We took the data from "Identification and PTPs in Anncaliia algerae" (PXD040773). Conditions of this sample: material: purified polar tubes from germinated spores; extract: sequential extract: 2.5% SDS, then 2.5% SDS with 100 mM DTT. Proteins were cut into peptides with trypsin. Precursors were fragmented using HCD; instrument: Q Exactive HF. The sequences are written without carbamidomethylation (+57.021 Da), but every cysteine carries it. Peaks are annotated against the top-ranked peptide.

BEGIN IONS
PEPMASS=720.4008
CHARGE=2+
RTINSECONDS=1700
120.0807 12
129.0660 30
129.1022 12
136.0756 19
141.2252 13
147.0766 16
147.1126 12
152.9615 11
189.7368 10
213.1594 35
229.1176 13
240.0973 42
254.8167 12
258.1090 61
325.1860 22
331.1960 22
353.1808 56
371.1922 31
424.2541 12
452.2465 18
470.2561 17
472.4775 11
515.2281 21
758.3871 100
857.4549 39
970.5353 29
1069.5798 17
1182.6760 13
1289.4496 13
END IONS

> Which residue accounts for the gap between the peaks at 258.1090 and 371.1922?
The gap equals 113.0832 and corresponds to leucine or isoleucine (L/I), which has a residue mass of 113.0841.

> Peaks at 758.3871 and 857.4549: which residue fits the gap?
Subtraction gives 99.0678, which matches the residue mass of valine (V) (99.0684).

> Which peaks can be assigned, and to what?
147.1126,y1
331.1960,y3
758.3871,y7
857.4549,y8
970.5353,y9
1182.6760,y11
258.1090,b2
371.1922,b3
470.2561,b4
129.1022,y1-H2O
240.0973,b2-H2O
353.1808,b3-H2O
452.2465,b4-H2O
213.1594,internal IV
515.2281,internal PCGIS

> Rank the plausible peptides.
EQIVIVPCGISPK, probability 99%